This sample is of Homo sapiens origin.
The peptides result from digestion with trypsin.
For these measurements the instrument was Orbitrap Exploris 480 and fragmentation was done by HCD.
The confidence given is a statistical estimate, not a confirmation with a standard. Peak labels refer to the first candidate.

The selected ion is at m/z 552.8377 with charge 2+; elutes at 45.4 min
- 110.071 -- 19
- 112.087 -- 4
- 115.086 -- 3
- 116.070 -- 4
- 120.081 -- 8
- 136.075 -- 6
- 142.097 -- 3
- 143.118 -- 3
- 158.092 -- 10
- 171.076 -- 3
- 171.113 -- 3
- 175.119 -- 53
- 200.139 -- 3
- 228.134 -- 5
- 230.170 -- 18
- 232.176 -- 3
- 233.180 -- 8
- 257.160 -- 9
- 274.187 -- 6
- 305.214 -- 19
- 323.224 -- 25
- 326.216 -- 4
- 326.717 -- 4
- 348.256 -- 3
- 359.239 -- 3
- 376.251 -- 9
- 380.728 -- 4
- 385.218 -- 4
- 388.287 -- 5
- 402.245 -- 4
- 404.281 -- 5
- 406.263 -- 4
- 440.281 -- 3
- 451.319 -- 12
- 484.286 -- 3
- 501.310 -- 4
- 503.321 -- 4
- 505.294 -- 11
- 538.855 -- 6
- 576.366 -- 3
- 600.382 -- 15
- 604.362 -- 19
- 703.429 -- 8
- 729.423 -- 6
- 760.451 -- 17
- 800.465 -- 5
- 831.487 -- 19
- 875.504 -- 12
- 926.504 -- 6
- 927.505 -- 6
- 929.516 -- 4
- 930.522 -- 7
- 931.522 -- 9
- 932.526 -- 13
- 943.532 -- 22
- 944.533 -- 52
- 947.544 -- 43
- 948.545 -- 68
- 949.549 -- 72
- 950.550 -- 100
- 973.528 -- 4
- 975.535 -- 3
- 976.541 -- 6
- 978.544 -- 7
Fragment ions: immonium R-NH3 at 112.087; y1-NH3+ at 158.092; y1+ at 175.119; internal VGA at 228.134; y2-NH3+ at 257.160; y2+ at 274.187; whole tag at 305.214; a1+ at 348.256; b1+ at 376.251; y4-NH3+ at 385.218; y4+ at 402.245; y5-NH3+ at 484.286; y5+ at 501.310; b2+ at 505.294; a3+ at 576.366; y6+ at 600.382; b3+ at 604.362; b4+ at 703.429; y7+ at 729.423; b5+ at 760.451; b6+ at 831.487
First choice: (+304.21)-AEVVGAVR (prob. 99%)
Modified residues: a TMTpro tag on the N-terminus | Error: -1.4 ppm | Intensity explained: 28% | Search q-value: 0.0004 | Observed mass: 1103.661 Da | Order not shown by the fragments: none